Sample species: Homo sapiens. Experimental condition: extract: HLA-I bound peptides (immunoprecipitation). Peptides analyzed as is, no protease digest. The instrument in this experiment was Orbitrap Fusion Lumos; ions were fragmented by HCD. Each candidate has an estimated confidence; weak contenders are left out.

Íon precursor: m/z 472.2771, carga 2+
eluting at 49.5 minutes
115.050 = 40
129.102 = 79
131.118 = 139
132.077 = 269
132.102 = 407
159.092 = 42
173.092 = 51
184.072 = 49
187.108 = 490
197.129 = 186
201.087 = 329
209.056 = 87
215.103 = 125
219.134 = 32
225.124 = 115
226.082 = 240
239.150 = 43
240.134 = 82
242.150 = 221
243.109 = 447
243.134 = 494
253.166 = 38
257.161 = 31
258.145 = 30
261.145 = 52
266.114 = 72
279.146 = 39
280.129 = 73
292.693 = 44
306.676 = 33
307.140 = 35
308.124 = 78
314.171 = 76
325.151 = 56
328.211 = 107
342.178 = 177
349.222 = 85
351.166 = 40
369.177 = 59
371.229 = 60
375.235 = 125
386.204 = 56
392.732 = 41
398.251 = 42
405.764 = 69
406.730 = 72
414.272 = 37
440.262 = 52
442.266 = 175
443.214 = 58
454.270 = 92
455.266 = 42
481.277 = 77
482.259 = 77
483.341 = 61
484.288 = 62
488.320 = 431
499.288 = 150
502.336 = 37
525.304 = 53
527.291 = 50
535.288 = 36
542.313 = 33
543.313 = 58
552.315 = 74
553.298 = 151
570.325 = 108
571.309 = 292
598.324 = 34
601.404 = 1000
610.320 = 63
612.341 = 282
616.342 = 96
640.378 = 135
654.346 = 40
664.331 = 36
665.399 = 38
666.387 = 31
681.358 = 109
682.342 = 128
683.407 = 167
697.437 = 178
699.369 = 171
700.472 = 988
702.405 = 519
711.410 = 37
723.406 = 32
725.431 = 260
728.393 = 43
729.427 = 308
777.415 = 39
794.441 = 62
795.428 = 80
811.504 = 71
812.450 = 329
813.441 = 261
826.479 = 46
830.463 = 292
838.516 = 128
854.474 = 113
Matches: {"IQKELAEI": "70%", "LQKELAEL": "15%", "LQKEIAEL": "15%"}
The sequence fits with Ile and with Leu.
Precursor neutral mass: 942.540 Da
Fragment matches (best match):
  132.102 y(1)
  225.124 b(2)-NH3
  242.150 b(2)
  243.134 y(2)-H2O
  261.145 y(2)
  314.171 y(3)-H2O
  371.229 internal KEL
  386.204 internal QKE
  406.730 b(7)^2
  442.266 internal KELA
  443.214 internal ELAE
  481.277 b(4)-H2O
  482.259 b(4)-NH3
  499.288 b(4)
  665.399 b(6)-H2O
  666.387 b(6)-NH3
  683.407 b(6)
  702.405 y(6)
  794.441 b(7)-H2O
  795.428 b(7)-NH3
  812.450 b(7)
  813.441 y(7)-NH3
  830.463 y(7)
Looks chimeric with: NQVILRTV/2 at m/z 471.79, with y(2) 219.134, b(2) 243.109, b(3) 342.178, y(3) 375.235, y(4) 488.320, y(5) 601.404, y(6) 700.472